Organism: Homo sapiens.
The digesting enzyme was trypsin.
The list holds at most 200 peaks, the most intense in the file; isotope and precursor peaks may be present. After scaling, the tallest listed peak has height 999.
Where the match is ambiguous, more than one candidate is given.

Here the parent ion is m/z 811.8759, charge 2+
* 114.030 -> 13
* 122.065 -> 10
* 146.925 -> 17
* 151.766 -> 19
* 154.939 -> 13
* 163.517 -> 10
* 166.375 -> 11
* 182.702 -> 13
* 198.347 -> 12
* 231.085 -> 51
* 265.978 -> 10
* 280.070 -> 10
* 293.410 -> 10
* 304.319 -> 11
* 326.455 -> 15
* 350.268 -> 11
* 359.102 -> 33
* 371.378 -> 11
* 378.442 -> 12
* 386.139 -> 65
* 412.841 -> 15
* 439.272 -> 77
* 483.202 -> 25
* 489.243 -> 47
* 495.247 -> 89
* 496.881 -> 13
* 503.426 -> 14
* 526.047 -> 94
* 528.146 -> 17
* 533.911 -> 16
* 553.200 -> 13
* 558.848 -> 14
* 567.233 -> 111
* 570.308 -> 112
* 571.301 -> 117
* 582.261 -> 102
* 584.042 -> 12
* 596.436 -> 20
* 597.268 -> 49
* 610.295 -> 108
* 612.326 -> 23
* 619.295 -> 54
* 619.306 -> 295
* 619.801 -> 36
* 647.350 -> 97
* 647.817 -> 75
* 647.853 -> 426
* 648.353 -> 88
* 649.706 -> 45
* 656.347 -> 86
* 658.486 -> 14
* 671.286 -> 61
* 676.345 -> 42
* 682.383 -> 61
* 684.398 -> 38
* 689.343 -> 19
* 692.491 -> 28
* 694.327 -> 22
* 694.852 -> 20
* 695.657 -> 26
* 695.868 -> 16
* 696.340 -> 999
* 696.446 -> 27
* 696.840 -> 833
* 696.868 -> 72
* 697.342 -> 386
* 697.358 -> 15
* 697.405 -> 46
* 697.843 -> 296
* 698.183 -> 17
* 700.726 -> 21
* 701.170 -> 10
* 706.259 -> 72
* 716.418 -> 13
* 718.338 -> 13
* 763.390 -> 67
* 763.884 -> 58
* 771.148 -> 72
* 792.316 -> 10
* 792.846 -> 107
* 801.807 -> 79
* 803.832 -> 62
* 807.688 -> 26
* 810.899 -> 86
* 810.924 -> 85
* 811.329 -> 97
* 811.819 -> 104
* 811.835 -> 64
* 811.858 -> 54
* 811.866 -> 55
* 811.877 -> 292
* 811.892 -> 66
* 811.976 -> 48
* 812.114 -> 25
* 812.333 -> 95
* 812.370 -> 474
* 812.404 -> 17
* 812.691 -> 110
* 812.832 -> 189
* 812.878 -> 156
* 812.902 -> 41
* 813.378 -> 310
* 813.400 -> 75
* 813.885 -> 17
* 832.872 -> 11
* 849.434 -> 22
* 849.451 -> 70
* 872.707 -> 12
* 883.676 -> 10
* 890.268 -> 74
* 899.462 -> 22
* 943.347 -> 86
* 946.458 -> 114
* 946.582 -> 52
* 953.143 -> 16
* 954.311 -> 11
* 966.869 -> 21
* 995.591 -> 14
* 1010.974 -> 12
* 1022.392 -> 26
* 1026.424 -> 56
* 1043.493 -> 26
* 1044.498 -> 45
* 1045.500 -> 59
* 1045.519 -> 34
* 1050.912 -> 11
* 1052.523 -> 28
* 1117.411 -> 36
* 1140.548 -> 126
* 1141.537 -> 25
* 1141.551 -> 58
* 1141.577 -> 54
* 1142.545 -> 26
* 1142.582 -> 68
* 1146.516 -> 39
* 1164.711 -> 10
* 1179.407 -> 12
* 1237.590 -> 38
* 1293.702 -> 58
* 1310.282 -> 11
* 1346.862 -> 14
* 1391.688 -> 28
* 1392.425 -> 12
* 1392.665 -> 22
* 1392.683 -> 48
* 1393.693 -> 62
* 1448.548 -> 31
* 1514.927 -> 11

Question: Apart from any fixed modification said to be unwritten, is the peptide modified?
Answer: Yes, report carbamidomethylation on C2 and phosphorylation on S9.

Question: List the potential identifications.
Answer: AC[+57.0215]PGPPPPS[+79.9663]PEPLAR (99%)

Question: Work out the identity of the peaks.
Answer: 439.272 [y4-NH3], 483.202 [b5], 570.308 [y11-H3PO4(2+)], 610.295 [y11-H2O(2+)], 619.306 [y11(2+)], 647.350 [y13-H3PO4(2+)], 647.817 [y12(2+)], 682.383 [y6], 696.340 [y13(2+)], 696.840 [y13(2+) 13C], 697.342 [y13(2+) 13C2], 697.843 [y13(2+) 13C3], 811.877 [p(2+)], 946.458 [y8], 1043.493 [y9], 1140.548 [y10], 1141.551 [y10 13C], 1142.545 [y10 13C2], 1237.590 [y11], 1293.702 [y13-H3PO4], 1391.688 [y13], 1392.683 [y13 13C], 1393.693 [y13 13C2]

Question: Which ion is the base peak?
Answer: m/z 696.340 = y13(2+); the last 13 residues (PGPPPPSPEPLAR), charge 2+.

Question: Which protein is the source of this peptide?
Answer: Bcl-2-like protein 12 (BCL2L12, Q9HB09), residues 181 to 195.

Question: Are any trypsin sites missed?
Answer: There are none.